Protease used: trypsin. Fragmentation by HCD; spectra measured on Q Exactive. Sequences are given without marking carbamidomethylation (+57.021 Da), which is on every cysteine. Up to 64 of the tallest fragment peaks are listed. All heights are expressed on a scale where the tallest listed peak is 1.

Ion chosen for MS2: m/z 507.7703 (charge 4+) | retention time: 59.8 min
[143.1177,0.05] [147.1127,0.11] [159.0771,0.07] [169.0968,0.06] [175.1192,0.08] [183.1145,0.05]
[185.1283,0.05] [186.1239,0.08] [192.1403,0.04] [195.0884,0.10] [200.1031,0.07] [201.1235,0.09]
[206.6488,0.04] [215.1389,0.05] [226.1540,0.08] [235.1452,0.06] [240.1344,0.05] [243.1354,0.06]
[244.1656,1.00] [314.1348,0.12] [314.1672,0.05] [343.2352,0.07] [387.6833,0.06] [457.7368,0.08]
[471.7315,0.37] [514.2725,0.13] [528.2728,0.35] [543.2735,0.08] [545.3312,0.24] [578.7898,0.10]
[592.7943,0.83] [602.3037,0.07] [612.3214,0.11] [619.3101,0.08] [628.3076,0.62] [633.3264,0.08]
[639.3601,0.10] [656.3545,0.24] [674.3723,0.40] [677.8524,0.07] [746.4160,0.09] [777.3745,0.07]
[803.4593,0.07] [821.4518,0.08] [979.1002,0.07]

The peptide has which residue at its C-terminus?
K (lysine).

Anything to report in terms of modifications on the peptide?
No modification to report.

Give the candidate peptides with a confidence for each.
ASVNAHHGPALEAVETTVPK
Confidence: 99%

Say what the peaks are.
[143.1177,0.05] [?] [147.1127,0.11] [y1] [159.0771,0.07] [b2] [169.0968,0.06] [internal PA] [175.1192,0.08] [?] [183.1145,0.05] [internal TV-18]
[185.1283,0.05] [internal AL] [186.1239,0.08] [?] [192.1403,0.04] [?] [195.0884,0.10] [internal HG] [200.1031,0.07] [?] [201.1235,0.09] [internal TV]
[206.6488,0.04] [?] [215.1389,0.05] [internal LE-28] [226.1540,0.08] [y2-18] [235.1452,0.06] [?] [240.1344,0.05] [b3-18] [243.1354,0.06] [internal LE]
[244.1656,1.00] [y2] [314.1348,0.12] [?] [314.1672,0.05] [?] [343.2352,0.07] [y3] [387.6833,0.06] [b8(2+)] [457.7368,0.08] [?]
[471.7315,0.37] [b10(2+)] [514.2725,0.13] [?] [528.2728,0.35] [b11(2+)] [543.2735,0.08] [?] [545.3312,0.24] [y5] [578.7898,0.10] [?]
[592.7943,0.83] [b12(2+)] [602.3037,0.07] [?] [612.3214,0.11] [?] [619.3101,0.08] [b13-18(2+)] [628.3076,0.62] [b13(2+)] [633.3264,0.08] [?]
[639.3601,0.10] [?] [656.3545,0.24] [y13(2+)] [674.3723,0.40] [y6] [677.8524,0.07] [b14(2+)] [746.4160,0.09] [?] [777.3745,0.07] [?]
[803.4593,0.07] [?] [821.4518,0.08] [?] [979.1002,0.07] [?]

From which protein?
Tyrosine-protein kinase BAZ1B (Baz1b, Q9Z277), residues 966 to 985.

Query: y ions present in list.
y1, y2, y3, y5, y6 and y13.